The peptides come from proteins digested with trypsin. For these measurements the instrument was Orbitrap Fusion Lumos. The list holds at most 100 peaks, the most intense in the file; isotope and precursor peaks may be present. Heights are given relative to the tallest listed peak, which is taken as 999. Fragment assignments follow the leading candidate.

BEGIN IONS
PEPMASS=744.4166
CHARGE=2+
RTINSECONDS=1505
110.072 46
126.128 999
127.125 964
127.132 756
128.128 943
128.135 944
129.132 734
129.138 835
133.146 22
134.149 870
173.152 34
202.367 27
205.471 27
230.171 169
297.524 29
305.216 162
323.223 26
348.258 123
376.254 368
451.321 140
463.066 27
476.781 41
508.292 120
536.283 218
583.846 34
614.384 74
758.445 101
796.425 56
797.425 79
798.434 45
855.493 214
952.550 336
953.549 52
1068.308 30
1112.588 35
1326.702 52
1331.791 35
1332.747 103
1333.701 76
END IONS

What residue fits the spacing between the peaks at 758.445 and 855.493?
Between the peaks lies a gap of 97.048, matching proline (P), for which the residue mass is 97.053.

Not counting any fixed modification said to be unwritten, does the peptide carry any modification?
Yes. To be listed: a TMTpro tag on the N-terminus, carbamidomethylation on C2 and a TMTpro tag on K8.

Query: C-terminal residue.
The residue is lysine (K).

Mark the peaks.
y1+ 451.321, y2+ 614.384, y4+ 758.445, y5+ 855.493, y6+ 952.550, y6++ 476.781, y7+ 1112.588, b1+ 376.254, b2+ 536.283, a1+ 348.258, a2+ 508.292, intact tag 305.216, reporter ion 126.128, reporter ion 127.125, reporter ion 127.132, reporter ion 128.128, reporter ion 128.135, reporter ion 129.132, reporter ion 129.138, reporter ion 133.146, reporter ion 134.149, y6+ isotope 953.549

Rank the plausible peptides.
(tmtpro)-AC(cam)PPGSYK(tmtpro) - almost certain

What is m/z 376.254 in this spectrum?
Ion: b1+. m/z: 376.254. Corresponds to the first residue (A), charge 1+.

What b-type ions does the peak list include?
b1 and b2.

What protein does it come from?
Ephrin type-B receptor 3 (Ephb3, P54754), residues 278 to 285.